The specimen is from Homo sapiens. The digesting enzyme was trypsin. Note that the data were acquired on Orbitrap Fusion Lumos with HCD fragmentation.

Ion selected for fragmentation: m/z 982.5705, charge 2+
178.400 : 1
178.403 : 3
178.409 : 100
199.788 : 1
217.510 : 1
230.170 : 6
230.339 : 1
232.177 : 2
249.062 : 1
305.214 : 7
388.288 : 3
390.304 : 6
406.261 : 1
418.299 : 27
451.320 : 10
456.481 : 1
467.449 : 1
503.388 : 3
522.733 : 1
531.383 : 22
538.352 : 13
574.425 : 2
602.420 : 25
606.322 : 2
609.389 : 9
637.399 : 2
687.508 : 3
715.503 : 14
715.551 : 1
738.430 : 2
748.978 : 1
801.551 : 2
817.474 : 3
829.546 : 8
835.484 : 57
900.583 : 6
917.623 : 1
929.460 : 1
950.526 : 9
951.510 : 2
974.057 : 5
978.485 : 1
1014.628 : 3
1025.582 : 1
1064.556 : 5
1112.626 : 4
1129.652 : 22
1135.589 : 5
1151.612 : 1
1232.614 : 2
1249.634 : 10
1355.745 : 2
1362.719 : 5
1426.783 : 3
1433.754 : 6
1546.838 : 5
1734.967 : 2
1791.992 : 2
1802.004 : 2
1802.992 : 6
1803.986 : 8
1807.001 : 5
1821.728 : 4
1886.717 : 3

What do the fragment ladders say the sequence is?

The neutral mass is 1963.126 Da for the 2+ precursor at m/z 982.5705.

For the y series, read from the C-terminus and start from water plus a proton (19.018):
y1 451.320: +432.302 = K(+304.21)
y2 538.352: +87.032 = S
y3 609.389: +71.037 = A
y4 738.430: +129.041 = E
y5 835.484: +97.054 = P
y7 1064.556: +229.072 = a mass that would fit D + N
y8 1135.589: +71.033 = A
y9 1249.634: +114.045 = N
y10 1362.719: +113.085 = L/I
y11 1433.754: +71.035 = A
y12 1546.838: +113.084 = L/I
Intact peptide (MH+) less the final y ion: 417.30 = L/I with the terminal +304.21

b ladder, read from the N-terminal end, beginning with a proton (1.007):
b1 418.299: +417.292 = L/I with the terminal +304.21
b2 531.383: +113.084 = L/I
b3 602.420: +71.037 = A
b4 715.503: +113.083 = L/I
b5 829.546: +114.043 = N
b6 900.583: +71.037 = A
b7 1014.628: +114.045 = N
b8 1129.652: +115.024 = D
b10 1355.745: +226.093 = a mass that would fit E + P
b11 1426.783: +71.038 = A
Last b ion to whole peptide (MH+, less water): 519.34 = a mass that would fit K(+304.21) + S

Matched to [TMTpro]-LIAINANDPEASK[TMTpro], 1963.124 Da calc. The ladders do not distinguish L from I.

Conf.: 99%
Ion assignments: y(1) (451.320); y(2) (538.352); y(3) (609.389); y(4) (738.430); y(5) (835.484); y(7) (1064.556); y(8) (1135.589); y(9) (1249.634); y(10) (1362.719); y(11) (1433.754); y(12) (1546.838); b(1) (418.299); b(2) (531.383); b(3) (602.420); b(4) (715.503); b(5) (829.546); b(6) (900.583); b(7) (1014.628); b(8) (1129.652); b(10) (1355.745); b(11) (1426.783); y(5)-H2O (817.474); y(9)-NH3 (1232.614); b(8)-NH3 (1112.626); a(1) (390.304); a(2) (503.388); a(3) (574.425); a(4) (687.508); a(5) (801.551); p-NH3^2 (974.057); intact tag (305.214)